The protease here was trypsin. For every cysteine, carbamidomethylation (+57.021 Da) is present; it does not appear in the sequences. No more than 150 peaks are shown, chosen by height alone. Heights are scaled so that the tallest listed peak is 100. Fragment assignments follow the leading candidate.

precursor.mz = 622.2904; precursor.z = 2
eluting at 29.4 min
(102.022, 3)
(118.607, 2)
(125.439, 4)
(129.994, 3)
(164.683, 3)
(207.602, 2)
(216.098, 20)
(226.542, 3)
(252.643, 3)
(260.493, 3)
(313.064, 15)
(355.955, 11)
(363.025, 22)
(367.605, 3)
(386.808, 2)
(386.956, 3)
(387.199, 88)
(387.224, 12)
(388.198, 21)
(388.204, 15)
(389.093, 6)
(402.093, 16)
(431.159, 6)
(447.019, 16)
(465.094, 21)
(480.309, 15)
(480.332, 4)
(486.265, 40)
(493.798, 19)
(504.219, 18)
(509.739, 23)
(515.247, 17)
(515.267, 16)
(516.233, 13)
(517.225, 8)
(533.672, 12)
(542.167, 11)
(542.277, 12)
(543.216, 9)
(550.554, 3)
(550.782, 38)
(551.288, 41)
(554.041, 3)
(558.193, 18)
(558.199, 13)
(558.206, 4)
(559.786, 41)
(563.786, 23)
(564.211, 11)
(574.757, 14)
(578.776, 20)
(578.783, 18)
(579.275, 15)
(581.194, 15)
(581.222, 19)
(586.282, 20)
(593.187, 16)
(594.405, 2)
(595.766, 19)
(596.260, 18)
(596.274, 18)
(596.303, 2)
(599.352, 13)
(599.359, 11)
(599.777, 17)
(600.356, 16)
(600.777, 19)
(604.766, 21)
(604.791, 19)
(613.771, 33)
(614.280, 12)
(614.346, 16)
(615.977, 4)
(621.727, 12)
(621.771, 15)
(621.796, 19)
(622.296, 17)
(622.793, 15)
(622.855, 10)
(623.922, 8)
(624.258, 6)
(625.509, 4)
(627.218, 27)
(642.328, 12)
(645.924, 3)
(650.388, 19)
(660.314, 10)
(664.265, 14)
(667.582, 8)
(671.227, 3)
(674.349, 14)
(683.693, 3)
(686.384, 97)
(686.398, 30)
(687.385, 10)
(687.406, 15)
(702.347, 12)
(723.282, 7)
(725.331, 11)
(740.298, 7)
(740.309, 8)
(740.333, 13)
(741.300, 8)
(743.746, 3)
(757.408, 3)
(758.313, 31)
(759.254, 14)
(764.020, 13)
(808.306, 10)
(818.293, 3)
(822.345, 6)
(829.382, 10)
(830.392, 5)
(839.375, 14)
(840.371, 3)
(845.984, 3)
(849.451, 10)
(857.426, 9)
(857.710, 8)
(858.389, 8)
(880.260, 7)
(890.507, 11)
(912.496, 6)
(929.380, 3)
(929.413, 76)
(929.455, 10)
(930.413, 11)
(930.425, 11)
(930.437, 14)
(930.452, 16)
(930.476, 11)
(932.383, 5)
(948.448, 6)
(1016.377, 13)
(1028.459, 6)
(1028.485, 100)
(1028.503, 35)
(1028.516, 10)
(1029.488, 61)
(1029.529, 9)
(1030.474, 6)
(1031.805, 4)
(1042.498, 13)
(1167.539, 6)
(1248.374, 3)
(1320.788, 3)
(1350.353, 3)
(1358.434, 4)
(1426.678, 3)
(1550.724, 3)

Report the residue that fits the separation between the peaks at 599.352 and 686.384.
They sit 87.032 apart, and that matches serine (S) (residue mass 87.032).

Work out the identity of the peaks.
387.199 -> y3 +PDR, 486.265 -> y4 +V, 599.352 -> y5 +L, 686.384 -> y6 +S, 929.413 -> y7 +Y[Phospho], 1028.485 -> y8 +V, 578.776 -> y9^2 +Q, 216.098 -> b2 +SQ, 558.193 -> b4 +VY[Phospho], 758.313 -> b6 +SL, 627.218 -> b5-18, 740.298 -> b6-18, 839.375 -> b7-18, 613.771 -> precursor-17^2, 558.199 -> int. QVY[Phospho]S, 388.204 -> y3 M+1, 579.275 -> y9^2 M+1, 687.385 -> y6 M+1, 840.371 -> b7-18 M+1, 930.413 -> y7 M+1, 930.425 -> y7 M+1, 1029.488 -> y8 M+1

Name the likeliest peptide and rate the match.
  SQVY[Phospho]SLVPDR [confident, 99%]

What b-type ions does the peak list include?
b2, b4 and b6.

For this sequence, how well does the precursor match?
The calculated m/z comes out at 622.2896, for an error of +1.3 ppm.